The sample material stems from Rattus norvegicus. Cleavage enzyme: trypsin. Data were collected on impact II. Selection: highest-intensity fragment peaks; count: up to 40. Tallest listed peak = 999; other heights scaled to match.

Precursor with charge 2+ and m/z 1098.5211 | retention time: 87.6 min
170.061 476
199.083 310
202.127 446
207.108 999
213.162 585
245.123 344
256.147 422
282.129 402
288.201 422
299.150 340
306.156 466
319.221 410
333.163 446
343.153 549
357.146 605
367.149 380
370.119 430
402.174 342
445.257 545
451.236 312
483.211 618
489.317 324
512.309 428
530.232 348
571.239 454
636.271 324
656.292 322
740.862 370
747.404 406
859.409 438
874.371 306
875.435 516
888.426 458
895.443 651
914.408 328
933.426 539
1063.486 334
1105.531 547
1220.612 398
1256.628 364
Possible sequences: {"SFWGGTQVDLTEEEELLSR": "toss-up"}
Precursor neutral mass: 2195.028 Da
Ions assigned: y2-NH3 at 245.123, b6 at 636.271, y7 at 875.435, y16(2+) at 888.426, y9 at 1105.531